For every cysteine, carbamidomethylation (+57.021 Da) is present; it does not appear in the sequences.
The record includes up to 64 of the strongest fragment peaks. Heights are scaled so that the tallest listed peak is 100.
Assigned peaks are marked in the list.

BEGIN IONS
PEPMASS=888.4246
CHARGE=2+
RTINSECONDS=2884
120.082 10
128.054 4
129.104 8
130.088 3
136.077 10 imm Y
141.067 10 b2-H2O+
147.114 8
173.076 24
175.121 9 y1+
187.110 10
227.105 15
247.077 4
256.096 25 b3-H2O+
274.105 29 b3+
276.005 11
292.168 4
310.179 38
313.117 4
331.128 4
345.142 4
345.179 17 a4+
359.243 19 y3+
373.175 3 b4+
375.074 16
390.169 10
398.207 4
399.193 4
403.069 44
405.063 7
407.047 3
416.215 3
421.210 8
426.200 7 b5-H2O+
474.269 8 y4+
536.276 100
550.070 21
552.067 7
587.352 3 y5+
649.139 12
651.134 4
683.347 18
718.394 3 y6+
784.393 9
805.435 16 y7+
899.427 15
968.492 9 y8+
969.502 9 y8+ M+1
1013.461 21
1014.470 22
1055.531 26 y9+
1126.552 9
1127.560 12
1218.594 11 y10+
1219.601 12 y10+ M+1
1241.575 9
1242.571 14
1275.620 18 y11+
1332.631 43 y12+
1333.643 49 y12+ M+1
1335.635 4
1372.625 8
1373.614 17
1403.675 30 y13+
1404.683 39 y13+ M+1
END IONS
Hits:
#1 GTDVAGGYSYSMLDAIR (prob. 0.99)
Formula: C76H118N20O27S
Precursor error: +8.5 ppm
Intensity explained: 42%
Bonds covered: 13 of 16
Source protein: Guanine deaminase (GDA, Q9Y2T3)
Organism: Homo sapiens

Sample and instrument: The biological material was derived from Homo sapiens. Fragmentation | HCD.